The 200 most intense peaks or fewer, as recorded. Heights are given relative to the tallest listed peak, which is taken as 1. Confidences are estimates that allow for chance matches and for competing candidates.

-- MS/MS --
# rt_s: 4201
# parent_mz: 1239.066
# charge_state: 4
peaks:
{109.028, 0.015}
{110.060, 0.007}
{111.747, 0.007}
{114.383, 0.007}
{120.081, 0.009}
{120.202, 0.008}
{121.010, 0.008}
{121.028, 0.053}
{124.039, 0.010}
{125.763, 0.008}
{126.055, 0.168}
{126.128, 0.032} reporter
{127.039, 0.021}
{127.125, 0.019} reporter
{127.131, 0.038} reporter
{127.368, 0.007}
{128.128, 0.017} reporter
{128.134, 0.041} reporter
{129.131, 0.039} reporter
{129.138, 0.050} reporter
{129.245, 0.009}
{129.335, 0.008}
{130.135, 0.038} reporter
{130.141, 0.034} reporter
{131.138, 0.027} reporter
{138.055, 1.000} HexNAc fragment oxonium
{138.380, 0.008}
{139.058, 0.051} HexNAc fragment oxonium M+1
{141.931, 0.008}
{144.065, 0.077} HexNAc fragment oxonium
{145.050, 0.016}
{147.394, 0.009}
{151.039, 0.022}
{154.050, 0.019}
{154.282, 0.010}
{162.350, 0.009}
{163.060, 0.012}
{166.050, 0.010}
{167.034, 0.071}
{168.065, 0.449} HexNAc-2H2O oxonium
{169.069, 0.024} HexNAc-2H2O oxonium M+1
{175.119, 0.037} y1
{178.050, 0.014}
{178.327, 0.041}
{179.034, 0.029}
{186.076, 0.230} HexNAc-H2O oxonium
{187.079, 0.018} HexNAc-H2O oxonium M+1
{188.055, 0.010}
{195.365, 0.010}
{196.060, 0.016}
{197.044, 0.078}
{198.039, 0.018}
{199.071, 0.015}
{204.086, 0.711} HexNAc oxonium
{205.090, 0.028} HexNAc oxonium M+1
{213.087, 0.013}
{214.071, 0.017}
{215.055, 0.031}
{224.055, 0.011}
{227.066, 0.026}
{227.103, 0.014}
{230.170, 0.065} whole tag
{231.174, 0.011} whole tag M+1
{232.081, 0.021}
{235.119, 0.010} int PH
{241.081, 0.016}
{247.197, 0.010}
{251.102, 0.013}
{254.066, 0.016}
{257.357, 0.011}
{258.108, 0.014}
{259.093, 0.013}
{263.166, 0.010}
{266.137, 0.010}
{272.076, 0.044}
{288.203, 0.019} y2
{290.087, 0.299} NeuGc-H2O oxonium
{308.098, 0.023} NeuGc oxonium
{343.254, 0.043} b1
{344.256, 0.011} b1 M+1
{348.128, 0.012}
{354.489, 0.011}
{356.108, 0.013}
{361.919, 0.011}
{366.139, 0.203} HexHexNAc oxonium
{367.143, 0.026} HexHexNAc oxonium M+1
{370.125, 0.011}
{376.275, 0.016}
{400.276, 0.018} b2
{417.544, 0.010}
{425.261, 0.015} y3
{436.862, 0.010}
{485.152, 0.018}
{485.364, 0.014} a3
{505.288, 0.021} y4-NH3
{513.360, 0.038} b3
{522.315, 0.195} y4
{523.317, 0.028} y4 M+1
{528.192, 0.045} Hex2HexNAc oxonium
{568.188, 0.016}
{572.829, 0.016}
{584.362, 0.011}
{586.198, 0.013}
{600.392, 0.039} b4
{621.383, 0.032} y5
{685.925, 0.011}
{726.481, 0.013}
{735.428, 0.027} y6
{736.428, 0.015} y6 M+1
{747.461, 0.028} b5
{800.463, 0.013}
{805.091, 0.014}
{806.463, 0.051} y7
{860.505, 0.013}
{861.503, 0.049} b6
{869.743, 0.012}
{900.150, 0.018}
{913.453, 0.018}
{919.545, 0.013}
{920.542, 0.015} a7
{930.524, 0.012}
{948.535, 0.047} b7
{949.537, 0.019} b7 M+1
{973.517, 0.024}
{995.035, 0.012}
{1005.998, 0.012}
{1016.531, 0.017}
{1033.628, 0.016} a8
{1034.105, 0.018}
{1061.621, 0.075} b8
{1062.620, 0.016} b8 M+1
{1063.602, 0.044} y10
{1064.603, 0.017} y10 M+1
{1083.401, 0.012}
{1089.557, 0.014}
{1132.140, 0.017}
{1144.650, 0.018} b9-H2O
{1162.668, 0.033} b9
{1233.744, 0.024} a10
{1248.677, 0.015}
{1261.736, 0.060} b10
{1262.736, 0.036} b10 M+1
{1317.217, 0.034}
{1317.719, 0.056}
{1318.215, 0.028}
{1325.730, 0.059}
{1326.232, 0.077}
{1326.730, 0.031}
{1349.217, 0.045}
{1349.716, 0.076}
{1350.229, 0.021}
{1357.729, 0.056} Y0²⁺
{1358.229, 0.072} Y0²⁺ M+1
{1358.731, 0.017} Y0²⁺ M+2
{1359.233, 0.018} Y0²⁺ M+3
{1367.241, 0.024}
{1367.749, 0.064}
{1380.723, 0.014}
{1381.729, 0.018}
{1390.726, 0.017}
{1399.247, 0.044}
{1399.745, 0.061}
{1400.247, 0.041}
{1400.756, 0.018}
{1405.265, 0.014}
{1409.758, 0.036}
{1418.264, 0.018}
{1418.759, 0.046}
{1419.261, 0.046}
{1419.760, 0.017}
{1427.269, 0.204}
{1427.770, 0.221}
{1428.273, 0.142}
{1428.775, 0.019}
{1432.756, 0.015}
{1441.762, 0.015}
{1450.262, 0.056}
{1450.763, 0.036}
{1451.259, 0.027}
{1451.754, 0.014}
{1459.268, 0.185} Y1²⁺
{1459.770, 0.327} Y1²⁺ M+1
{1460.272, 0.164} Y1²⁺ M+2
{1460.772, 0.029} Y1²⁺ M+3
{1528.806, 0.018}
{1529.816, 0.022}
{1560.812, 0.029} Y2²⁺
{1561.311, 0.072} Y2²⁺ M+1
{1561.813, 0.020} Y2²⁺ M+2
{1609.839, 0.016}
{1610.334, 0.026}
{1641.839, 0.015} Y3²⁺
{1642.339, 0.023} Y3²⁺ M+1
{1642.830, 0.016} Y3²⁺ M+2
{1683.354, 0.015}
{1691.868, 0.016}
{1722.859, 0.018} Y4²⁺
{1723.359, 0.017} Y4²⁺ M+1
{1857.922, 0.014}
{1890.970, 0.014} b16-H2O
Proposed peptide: [TMT6plex]-LGLSFNSITVM[Oxidation]EN[Glycan:HexNAc4Hex5NeuGc2]GSLANVPHLR via the M+2 peak (fairly confident, 90%)
Cleavages seen: 18 of 22
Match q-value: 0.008
Precursor neutral mass: 4952.235 Da (M+2 peak)
Order not fixed by the main ion series: M11-N13, G14-L16

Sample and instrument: This one is from Mus musculus. Recorded for this sample: strain: C57BL/6J; material: quadriceps muscle; extract: TiO2 phosphopeptide enrichment (acetyl-lysine flow-through); sex: female; mixed groups: young, aged, aged + Corylin, pooled reference. Digest: trypsin. The experiment used Orbitrap Fusion Lumos as its mass spectrometer.